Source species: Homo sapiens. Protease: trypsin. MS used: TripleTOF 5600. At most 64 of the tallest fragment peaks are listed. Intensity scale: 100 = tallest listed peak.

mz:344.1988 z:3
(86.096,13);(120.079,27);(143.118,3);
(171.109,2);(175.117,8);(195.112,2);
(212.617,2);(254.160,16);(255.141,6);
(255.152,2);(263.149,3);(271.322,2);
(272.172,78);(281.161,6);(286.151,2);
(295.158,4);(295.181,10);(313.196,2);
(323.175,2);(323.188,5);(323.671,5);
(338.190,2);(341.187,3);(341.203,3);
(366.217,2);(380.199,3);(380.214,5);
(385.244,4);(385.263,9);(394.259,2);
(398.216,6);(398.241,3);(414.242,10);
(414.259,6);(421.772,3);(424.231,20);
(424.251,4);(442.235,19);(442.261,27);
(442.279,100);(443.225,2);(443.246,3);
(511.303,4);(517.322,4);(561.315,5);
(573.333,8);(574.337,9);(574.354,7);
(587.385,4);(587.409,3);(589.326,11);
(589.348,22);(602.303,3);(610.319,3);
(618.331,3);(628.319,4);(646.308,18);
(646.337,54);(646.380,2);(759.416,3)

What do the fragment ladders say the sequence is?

Charge 3+ and m/z 344.1988 put the neutral mass of the precursor at 1029.575 Da.

Here is the y series, read from the C-terminus and starting from water plus a proton (19.018):
y1 175.117: +156.099 = R
y2 272.172: +97.055 = P
y3 385.263: +113.091 = L/I
y4 442.279: +57.016 = G
y5 589.348: +147.069 = F
The gap from the last y ion to the whole peptide (MH+) is 441.23, which corresponds to an unresolved gap

b ladder, starting at 1.007 for a proton, read from the N-terminus:
b2 254.160: +253.153 = a gap that may be P + R (this step gives no order)
b3 341.187: +87.027 = S
b4 442.235: +101.048 = T
b6 646.337: +204.102 = a gap that may be F + G (this step gives no order)
b7 759.416: +113.079 = L/I
Step from the final b ion to the whole peptide (MH+ - H2O): 253.16 = a gap that may be P + R (this step gives no order)

Partial sequence: (253.153 Da)STFGLPR. Leu and Ile weigh the same, so both are written L.

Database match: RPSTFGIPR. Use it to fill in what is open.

RP accounts for the 253.153 gap (calc. 253.154).
Its calculated mass is 1029.572 Da, and the precursor gives 1029.575.

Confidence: 99%
Annotation:
imm L/I 86.10
imm F 120.08
y1 175.12
b4-H2O++ 212.62
b2 254.16
y2-NH3 255.14
y2 272.17
b5-H2O++ 286.15
b5++ 295.16
y5++ 295.18
a3 313.20
b3-H2O 323.19
b6++ 323.67
p-H2O+++ 338.19
b3 341.19
b7++ 380.21
y3 385.26
b4-H2O 424.23
b4 442.24
y4 442.28
y5 589.35
b6-H2O 628.32
b6 646.34
b7 759.42